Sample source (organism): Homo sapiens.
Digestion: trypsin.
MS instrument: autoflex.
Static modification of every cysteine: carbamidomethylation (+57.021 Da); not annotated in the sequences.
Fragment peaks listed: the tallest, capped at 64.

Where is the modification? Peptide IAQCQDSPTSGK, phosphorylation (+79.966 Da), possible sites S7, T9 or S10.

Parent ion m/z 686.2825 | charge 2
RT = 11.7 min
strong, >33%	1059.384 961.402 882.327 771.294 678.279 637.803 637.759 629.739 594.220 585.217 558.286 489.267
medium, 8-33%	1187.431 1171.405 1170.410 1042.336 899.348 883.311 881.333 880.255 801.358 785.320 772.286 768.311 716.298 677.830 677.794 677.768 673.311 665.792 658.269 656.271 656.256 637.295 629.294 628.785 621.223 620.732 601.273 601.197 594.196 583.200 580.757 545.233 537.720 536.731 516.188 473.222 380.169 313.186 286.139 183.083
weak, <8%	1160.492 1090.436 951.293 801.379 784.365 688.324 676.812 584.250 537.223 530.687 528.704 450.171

S7, not T9, is consistent with y5 at 489.267 and b7 at 883.311. With the modification on S7 there is a fit to y5 at 489.267 and b7 at 883.311; with it on S10 there is not. The modification sits at S7, so the peptide is IAQCQDS(ph)PTSGK.

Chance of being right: 95%
Assignments: 286.14 internal PTS, 313.19 b3, 450.17 y8^2, 473.22 b4, 489.27 y5, 545.23 y10-H3PO4^2, 558.29 y6-H3PO4, 580.76 y11-H3PO4^2, 584.25 b5-NH3, 585.22 y10-H2O^2, 594.22 y10^2, 601.27 b5, 620.73 y11-H2O^2, 621.22 y11-NH3^2, 629.74 y11^2, 637.30 precursor-H3PO4^2, 656.27 y6, 673.31 y7-H3PO4, 677.77 precursor-NH3^2, 716.30 b6, 771.29 y7, 785.32 b7-H3PO4, 801.38 y8-H3PO4, 881.33 y8-H2O, 882.33 y8-NH3, 883.31 b7, 899.35 y8, 961.40 y9-H3PO4, 1042.34 y9-NH3, 1059.38 y9, 1160.49 y11-H3PO4, 1170.41 y10-NH3, 1171.41 y10-NH3 isotope, 1187.43 y10